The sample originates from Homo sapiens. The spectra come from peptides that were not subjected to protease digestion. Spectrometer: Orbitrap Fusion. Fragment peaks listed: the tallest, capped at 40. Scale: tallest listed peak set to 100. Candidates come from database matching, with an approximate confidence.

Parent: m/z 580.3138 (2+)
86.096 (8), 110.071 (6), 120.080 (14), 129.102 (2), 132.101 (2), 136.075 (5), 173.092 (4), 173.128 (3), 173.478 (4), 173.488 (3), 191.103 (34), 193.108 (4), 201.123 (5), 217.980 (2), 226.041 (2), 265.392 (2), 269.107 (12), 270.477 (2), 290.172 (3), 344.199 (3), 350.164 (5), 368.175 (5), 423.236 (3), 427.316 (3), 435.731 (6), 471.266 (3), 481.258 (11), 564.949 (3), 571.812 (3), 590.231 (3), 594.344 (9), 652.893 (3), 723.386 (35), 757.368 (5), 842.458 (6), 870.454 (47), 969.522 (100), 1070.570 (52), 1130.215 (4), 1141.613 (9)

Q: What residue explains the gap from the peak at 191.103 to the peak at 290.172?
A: The residue matching the gap of 99.069 is valine (V), residue mass 99.068.

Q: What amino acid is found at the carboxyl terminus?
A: Alanine, symbol A.

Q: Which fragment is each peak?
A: 191.103 = y2 +TA, 290.172 = y3 +V, 269.107 = b2 +HM, 368.175 = b3 +V, 481.258 = b4 +L, 594.344 = b5 +L, 723.386 = b6 +E, 870.454 = b7 +F, 435.731 = b7(2+), 969.522 = b8 +V, 1070.570 = b9 +T, 173.092 = y2-H2O, 350.164 = b3-H2O, 842.458 = a7, 173.128 = internal-VT-CO, 201.123 = internal-VT, 344.199 = internal-MVL, 86.096 = L/I immonium, 110.071 = H immonium, 120.080 = F immonium

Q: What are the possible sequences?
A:
1) HMVLLEFVTA - firm, 99%